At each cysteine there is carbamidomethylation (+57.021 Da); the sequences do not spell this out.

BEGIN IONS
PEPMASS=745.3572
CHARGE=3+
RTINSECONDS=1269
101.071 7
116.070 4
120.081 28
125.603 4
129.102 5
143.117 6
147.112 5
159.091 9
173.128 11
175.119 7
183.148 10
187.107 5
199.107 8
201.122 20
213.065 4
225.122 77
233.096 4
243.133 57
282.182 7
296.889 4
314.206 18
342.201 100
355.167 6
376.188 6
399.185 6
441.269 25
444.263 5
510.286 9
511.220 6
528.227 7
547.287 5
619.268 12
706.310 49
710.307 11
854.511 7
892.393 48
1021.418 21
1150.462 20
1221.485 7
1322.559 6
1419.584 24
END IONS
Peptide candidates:
1) (+42.01)-SLVVSLSSPTAEEWSNENSR: 0.99
Modified residues: acetylation on the N-terminus
Monoisotopic mass: 2233.0499 Da
Precursor error: -0.0 ppm
Intensity explained: 84%
Organism: Dictyostelium discoideum
Precursor neutral mass: 2233.050 Da
Stretches of unproven order: S1-L2, S5-S8, N16-E17, N18-S19
Marked peaks: b3 = 342.201 | b2-18 = 225.122 | b2 = 243.133 | y6 = 706.310 | y7 = 892.393 | b4 = 441.269 | y12 = 1419.584 | y8 = 1021.418 | internal SL = 201.122 | y9 = 1150.462 | a3 = 314.206 | y5 = 619.268 | y12^2 = 710.307 | internal SL-28 = 173.128 | immonium W = 159.091 | b5-18 = 510.286 | internal PT = 199.107 | y10 = 1221.485 | y1 = 175.119 | internal PTAEE = 528.227 | y3 = 376.188 | y11 = 1322.559 | y8^2 = 511.220 | internal PTAE = 399.185 | internal VS = 187.107

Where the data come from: Species in the dataset: Dictyostelium discoideum and Salmonella enterica subsp. enterica serovar Typhimurium str. 14028S. Conditions of this sample: fraction: gel slice 4. Enzymatic digestion was performed using trypsin. Fragmentation: HCD; instrument: Q Exactive.